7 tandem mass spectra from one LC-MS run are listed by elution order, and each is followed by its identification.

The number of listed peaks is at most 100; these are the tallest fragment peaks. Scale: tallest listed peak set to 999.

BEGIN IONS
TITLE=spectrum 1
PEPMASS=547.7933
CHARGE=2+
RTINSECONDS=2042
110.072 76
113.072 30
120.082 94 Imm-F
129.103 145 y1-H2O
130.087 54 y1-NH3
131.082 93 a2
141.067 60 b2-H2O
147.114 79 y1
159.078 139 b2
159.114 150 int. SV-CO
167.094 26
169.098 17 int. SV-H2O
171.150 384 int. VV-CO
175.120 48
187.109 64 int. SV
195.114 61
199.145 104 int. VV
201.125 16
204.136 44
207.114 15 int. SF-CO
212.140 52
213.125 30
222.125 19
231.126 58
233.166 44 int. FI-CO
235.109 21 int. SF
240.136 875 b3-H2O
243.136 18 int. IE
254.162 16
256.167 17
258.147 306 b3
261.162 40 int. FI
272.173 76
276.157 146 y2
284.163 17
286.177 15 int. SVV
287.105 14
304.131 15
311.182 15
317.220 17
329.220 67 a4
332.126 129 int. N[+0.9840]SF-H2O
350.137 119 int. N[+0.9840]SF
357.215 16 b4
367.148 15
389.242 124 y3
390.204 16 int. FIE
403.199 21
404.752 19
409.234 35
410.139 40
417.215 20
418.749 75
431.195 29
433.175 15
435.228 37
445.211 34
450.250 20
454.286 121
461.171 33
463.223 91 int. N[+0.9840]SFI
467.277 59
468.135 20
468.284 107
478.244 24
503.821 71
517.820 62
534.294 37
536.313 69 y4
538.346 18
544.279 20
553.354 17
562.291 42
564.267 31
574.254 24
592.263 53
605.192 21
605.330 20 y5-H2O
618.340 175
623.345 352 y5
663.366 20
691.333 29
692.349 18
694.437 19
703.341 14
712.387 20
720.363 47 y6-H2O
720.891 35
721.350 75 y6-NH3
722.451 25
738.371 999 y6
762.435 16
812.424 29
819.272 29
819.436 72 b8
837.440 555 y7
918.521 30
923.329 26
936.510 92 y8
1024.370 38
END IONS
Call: ASVVN[+0.9840]SFIEK (99%)

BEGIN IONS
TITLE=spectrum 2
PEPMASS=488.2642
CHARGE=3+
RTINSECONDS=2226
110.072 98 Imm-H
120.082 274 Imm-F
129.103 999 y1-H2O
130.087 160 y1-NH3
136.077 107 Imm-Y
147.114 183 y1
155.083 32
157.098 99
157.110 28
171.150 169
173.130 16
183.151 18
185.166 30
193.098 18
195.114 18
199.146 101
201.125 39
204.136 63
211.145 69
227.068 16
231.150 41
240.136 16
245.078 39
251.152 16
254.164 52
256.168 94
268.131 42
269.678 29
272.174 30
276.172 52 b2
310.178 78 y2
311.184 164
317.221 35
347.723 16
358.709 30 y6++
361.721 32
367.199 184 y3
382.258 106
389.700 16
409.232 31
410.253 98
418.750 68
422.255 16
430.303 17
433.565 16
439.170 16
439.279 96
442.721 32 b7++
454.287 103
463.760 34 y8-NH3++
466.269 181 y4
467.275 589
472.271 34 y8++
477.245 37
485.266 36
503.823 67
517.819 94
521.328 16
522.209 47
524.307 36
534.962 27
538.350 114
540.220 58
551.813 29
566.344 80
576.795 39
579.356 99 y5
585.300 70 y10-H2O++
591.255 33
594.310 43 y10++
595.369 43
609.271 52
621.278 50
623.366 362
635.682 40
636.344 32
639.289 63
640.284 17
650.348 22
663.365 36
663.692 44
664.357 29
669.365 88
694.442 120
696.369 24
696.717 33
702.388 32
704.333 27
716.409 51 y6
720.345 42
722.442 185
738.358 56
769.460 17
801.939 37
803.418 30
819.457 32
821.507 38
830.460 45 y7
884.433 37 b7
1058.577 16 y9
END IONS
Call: FKEDLNHLVGYK (99%)

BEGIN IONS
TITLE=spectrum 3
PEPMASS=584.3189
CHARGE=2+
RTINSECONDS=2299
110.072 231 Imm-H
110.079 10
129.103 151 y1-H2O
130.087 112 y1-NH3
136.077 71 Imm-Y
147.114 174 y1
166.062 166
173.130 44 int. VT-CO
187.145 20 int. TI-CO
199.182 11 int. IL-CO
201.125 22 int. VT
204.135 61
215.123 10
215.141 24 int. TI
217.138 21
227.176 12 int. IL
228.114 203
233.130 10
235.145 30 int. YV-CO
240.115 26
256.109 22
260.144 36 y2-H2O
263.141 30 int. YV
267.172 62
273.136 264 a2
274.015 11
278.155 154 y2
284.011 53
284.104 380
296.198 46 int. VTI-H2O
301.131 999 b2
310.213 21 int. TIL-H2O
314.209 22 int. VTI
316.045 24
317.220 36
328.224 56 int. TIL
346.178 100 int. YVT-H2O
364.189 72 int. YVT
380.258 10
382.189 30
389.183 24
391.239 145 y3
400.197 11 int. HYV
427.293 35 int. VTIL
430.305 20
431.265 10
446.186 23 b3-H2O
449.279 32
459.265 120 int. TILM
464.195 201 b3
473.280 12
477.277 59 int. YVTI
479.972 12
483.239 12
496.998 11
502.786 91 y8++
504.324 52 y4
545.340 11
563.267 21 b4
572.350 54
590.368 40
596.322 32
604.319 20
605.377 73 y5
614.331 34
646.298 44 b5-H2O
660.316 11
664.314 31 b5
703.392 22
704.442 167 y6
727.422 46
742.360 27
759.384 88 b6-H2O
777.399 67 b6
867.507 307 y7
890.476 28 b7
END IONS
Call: YHYVTILMK (99%)

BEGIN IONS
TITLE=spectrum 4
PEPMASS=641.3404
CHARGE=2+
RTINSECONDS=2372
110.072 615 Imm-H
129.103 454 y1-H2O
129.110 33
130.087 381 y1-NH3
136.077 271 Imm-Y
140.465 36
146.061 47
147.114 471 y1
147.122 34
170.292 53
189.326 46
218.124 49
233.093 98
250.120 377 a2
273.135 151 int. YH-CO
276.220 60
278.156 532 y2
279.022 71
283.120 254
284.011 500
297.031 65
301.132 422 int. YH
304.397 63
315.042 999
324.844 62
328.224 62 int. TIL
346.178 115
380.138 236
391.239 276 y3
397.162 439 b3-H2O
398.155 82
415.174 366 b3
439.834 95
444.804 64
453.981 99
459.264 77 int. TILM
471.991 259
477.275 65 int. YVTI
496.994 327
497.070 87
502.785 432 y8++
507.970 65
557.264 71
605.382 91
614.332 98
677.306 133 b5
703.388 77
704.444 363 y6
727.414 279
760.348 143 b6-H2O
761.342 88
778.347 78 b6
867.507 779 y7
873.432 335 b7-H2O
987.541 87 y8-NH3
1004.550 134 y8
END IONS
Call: NYHYVTILMK (99%)

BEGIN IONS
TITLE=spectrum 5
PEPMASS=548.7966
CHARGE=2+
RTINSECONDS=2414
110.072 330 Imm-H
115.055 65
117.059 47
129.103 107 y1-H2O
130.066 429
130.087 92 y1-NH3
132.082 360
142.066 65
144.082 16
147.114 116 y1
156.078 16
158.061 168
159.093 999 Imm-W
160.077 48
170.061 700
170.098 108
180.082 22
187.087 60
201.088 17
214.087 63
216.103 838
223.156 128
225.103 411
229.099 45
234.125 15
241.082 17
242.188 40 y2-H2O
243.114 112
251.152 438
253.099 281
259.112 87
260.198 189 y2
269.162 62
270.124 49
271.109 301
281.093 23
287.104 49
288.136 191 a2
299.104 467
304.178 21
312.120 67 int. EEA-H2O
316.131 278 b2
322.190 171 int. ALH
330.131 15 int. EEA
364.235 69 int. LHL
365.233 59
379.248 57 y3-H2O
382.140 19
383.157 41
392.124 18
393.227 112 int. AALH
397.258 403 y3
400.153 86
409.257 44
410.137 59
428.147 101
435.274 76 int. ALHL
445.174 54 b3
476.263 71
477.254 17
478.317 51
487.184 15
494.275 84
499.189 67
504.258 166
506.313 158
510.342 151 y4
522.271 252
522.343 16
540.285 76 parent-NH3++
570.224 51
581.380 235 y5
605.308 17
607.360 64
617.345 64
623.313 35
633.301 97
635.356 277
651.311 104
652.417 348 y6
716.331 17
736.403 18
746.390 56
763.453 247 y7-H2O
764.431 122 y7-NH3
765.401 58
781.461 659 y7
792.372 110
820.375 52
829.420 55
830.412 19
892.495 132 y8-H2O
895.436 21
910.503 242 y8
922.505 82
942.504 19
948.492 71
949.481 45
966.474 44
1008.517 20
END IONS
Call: WEEAALHLK (99%)

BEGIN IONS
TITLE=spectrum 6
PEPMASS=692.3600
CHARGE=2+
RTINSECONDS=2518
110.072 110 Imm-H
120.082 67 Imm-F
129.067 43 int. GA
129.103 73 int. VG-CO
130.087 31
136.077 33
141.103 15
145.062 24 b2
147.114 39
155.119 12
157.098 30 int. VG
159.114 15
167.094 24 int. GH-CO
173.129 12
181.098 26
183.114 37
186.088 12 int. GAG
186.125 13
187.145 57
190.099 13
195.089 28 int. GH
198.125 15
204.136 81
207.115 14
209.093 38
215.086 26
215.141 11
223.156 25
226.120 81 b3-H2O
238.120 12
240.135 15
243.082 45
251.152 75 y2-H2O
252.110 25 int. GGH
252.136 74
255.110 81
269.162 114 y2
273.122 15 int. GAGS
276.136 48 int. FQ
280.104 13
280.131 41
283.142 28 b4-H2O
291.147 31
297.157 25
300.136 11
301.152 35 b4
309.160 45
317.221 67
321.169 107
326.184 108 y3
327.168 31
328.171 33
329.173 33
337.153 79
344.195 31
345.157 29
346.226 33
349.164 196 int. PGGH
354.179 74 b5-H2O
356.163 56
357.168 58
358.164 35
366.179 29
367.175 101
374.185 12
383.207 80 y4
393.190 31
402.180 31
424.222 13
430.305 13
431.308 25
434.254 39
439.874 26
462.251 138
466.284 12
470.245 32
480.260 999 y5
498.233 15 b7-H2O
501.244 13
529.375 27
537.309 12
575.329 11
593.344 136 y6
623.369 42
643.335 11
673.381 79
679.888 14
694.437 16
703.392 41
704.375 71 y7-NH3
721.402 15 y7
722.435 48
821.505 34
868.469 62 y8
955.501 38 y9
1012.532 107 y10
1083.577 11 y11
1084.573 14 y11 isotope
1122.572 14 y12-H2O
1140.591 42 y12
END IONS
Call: GSVGAGSFQLPGGHL (99%)

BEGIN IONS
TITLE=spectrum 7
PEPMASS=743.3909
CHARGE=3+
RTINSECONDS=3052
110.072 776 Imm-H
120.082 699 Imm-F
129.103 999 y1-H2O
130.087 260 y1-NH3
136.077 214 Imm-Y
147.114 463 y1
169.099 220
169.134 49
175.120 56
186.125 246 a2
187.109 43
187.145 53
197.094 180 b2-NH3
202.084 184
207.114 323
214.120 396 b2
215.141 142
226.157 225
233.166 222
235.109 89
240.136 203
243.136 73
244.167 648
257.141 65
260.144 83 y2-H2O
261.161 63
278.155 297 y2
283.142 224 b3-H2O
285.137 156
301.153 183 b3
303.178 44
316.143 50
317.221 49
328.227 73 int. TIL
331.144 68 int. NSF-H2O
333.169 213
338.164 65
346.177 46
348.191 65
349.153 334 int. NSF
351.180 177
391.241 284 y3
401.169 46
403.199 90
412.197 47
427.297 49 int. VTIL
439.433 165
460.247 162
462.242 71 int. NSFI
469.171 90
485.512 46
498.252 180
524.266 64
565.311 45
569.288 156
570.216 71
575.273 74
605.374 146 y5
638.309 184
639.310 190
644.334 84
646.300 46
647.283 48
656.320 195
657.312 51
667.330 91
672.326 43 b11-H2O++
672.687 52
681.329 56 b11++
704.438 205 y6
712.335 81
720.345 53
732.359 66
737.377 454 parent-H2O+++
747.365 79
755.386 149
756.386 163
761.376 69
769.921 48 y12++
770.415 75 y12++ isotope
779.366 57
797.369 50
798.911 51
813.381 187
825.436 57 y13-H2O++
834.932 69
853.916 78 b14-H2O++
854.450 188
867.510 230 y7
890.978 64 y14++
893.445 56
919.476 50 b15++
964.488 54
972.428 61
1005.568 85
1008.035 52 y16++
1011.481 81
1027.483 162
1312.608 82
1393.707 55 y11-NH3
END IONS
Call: VNSFIEKENYHYVTILMK (99%)

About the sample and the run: Organism(s): Homo sapiens. The technique used to fragment the peptides was HCD.